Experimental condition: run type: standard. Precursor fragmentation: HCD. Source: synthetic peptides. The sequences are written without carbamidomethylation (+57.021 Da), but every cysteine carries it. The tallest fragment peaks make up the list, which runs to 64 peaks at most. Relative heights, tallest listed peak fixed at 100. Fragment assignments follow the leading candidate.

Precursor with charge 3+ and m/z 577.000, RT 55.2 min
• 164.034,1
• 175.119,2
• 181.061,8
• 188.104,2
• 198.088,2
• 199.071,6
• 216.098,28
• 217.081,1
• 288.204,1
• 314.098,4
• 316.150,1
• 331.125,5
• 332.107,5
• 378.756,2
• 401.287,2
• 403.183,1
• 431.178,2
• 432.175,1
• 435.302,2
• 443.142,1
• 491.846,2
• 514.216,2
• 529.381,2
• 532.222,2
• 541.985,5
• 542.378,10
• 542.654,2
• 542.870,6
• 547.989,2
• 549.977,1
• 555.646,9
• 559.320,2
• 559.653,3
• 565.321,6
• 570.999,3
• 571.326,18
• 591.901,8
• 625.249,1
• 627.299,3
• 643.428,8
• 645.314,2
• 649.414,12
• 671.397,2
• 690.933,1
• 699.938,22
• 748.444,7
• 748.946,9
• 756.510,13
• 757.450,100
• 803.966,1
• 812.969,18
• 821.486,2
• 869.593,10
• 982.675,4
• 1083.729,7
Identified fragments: 175.119 y1+ +R, 288.204 y2+ +L, 401.287 y3+ +L, 529.381 y4+ +K, 643.428 y5+ +N, 756.510 y6+ +L, 378.756 y6++, 869.593 y7+ +I, 435.302 y7++, 982.675 y8+ +L, 491.846 y8++, 1083.729 y9+ +T, 591.901 y10++ +V, 649.414 y11++ +D, 699.938 y12++ +T, 757.450 y13++ +D, 821.486 y14++ +Q, 547.989 y14+++, 216.098 b2+ +SQ, 331.125 b3+ +D, 432.175 b4+ +T, 690.933 y12-H2O++, 748.444 y13-H2O++, 748.946 y13-NH3++, 812.969 y14-NH3++, 198.088 b2-H2O+, 199.071 b2-NH3+, 314.098 b3-NH3+, 188.104 a2+, 570.999 precursor-H2O+++, 571.326 precursor-NH3+++, 217.081 DT internal, 316.150 TDV internal, 332.107 DTD internal, 431.178 DTDV internal
ID: SQDTDVTLILNKLLR
Match probability: 99%
Not ruled out: n/a
Chemical formula: C75H133N21O25; Explained intensity: 82%